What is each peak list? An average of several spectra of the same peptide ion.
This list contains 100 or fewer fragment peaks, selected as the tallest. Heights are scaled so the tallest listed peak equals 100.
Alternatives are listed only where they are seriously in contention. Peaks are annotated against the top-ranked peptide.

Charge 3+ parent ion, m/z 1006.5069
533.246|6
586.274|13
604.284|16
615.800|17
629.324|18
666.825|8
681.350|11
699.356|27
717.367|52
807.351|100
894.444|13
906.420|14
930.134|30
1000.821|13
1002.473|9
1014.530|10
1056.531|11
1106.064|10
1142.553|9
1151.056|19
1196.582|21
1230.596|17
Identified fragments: 807.35 is y6; 906.42 is y7 +V; 1230.60 is y10 +PNL; 615.80 is y10 2+; 1002.47 is y18 2+; 1151.06 is y21 2+ +PTV; 533.25 is b6; 604.28 is b7 +A; 717.37 is b8 +L; 1014.53 is b11 +PTV; 586.27 is b7-H2O; 699.36 is b8-H2O; 1000.82 is precursor-NH3 3+
Candidate sequences: {"SVASSTALPTVGDSVISNTPNLVPEEYNR": "90%"}
Formula: C129H209N35O48 | Calculated monoisotopic mass: 3016.4989 Da | Explained intensity: 70% | Bonds covered: 7 of 28

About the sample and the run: The sample was taken from Zea mays. The fragments were produced by CID.